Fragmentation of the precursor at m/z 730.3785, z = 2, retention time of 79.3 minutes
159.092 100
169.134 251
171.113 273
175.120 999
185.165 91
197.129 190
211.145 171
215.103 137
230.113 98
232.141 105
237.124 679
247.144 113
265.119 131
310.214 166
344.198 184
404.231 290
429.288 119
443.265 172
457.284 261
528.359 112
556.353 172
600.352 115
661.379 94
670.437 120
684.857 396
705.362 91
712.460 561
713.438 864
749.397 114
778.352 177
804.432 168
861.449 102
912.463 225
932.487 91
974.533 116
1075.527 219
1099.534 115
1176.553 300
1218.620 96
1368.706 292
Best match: [Acetyl]-LKDEAAELSGWAK, weak, 40%; else something else, weak, 60%
Interpreted peaks: 159.092 W immonium, 404.231 y3, 861.449 y8, 912.463 b8, 932.487 y9, 1176.553 y11

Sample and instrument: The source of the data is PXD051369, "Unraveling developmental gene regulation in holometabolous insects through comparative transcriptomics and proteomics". The material is from Bombyx mori. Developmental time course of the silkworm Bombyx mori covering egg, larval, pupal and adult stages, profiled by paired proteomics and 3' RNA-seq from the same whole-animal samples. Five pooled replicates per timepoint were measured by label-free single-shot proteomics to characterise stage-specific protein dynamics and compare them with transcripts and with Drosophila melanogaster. Peptides were produced with trypsin as the protease. Instrument and fragmentation method: Orbitrap Exploris 480, HCD.